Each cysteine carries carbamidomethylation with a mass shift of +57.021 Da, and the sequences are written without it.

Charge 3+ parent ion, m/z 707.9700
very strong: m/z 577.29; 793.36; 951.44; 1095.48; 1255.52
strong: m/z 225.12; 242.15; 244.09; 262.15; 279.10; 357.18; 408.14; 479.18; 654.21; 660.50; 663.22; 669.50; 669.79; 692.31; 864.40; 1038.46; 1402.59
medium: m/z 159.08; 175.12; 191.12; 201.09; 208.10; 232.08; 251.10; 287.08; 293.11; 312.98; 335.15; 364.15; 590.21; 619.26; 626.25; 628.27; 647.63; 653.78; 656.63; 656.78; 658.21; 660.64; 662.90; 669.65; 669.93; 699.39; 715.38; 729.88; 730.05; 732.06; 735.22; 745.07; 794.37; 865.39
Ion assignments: 175.12 = y1; 335.15 = y2; 577.29 = y3; 692.31 = y4; 793.36 = y5; 864.40 = y6; 951.44 = y7; 1038.46 = y8; 1095.48 = y9; 1255.52 = y10; 628.27 = y10(2+); 1402.59 = y11; 242.15 = b2; 357.18 = b3; 619.26 = y10-H2O(2+); 225.12 = b2-NH3; 159.08 = int. SA; 201.09 = int. EA; 244.09 = int. QD; 251.10 = int. DY-CO; 279.10 = int. DY; 293.11 = int. YE; 364.15 = int. YEA; 408.14 = int. DYE; 479.18 = int. DYEA
Likeliest peptide: LQDYEAFCGSSATDK(gg)CR (prob. 99%)
Modified residues: a diglycine remnant of ubiquitin on K15; Calculated mass: 2120.8892 Da; Precursor mass error: -0.5 ppm; Share of listed intensity explained: 68%; Bond coverage: 13 of 16; Taxon: Mus musculus; Observed mass: 2120.888 Da; Order taken from the database: L1-Q2, Y4-A6

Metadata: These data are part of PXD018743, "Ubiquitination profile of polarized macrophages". The sample analysed here came from Mus musculus. Cleaved with trypsin. These are HCD spectra acquired on Q Exactive.